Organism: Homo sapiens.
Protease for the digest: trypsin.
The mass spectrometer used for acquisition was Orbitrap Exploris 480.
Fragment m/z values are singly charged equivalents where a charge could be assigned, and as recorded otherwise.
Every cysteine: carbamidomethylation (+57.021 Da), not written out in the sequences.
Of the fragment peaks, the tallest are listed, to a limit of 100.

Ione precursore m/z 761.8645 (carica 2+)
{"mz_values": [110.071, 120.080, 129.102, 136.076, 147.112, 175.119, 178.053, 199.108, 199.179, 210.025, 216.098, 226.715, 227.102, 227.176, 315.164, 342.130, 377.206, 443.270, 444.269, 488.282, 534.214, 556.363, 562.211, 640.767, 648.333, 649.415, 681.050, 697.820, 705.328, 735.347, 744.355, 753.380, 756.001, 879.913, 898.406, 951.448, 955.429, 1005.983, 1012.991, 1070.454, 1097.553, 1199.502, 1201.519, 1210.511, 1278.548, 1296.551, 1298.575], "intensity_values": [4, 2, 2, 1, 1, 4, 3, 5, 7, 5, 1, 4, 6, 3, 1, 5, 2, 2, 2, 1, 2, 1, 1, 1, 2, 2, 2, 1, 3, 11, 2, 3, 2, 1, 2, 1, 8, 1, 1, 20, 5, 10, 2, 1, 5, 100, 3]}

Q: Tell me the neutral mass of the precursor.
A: The expression (m/z − 1.00728) × 2 evaluates to 1521.714 Da.

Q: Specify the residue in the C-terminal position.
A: Arginine, written R.

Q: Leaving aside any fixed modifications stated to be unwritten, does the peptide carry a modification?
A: No, there is none to report.

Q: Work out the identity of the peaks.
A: Imm-Y at 136.076 | y1 at 175.119 | internal PE-CO at 199.108 | a2 at 199.179 | internal PE at 227.102 | b2 at 227.176 | internal PED at 342.130 | y4 at 488.282 | internal PEDGY at 562.211 | y12^2+ at 705.328 | y6 at 735.347 | y7 at 898.406 | y8 at 955.429 | y9 at 1070.454 | y10 at 1199.502 | y11-H2O at 1278.548 | y11 at 1296.551

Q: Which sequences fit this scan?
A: LLPEDGYSCDVVR
Assignment confidence: 0.99
Runners-up: none

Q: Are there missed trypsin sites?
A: There are none.